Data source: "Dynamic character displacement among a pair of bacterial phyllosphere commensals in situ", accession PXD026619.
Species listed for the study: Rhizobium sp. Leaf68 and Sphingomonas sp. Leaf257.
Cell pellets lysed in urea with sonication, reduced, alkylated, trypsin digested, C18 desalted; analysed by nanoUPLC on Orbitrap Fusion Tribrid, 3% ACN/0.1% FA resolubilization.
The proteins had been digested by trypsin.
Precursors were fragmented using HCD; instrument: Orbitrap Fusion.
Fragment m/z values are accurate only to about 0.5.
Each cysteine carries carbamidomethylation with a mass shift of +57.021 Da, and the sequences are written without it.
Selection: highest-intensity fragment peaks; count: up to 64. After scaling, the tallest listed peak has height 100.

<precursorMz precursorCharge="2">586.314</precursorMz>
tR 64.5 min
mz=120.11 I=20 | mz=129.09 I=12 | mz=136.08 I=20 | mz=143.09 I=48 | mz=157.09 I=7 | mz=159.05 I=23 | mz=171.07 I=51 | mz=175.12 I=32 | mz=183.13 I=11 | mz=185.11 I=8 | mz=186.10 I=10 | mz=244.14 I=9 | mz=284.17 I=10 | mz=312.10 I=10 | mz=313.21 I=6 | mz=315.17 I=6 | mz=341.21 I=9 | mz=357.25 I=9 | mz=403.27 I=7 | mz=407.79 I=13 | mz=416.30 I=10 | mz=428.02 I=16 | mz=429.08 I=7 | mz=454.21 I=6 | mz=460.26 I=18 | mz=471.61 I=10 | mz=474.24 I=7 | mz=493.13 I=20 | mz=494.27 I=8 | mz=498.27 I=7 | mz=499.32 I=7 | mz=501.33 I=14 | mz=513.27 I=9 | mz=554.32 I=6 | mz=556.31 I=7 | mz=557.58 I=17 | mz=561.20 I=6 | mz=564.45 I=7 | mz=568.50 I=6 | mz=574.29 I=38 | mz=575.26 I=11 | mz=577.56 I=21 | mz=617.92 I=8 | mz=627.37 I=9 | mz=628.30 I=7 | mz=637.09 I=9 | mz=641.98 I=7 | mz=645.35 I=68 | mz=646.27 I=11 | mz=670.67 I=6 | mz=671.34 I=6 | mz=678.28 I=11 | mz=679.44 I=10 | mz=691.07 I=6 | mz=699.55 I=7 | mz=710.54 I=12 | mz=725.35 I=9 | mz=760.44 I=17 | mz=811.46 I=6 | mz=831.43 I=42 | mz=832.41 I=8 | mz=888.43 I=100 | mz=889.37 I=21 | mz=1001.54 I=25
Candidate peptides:
#1 AVIGWANGLDR (confidence 0.99)
Modified residues: none
Explained intensity: 60%
Backbone bonds with an ion: 8 of 10
Order taken from the database: A1-V2, L9-D10
Identified fragments: 175.12 = y1, 403.27 = y3, 460.26 = y4, 574.29 = y5, 645.35 = y6, 831.43 = y7, 416.30 = y7^2, 888.43 = y8, 1001.54 = y9, 501.33 = y9^2, 171.07 = b2, 284.17 = b3, 341.21 = b4, 157.09 = y1-18, 556.31 = y5-18, 627.37 = y6-18, 143.09 = a2, 577.56 = precursor-18^2, 159.05 = imm W, 575.26 = y5 13C, 646.27 = y6 13C, 832.41 = y7 13C, 889.37 = y8 13C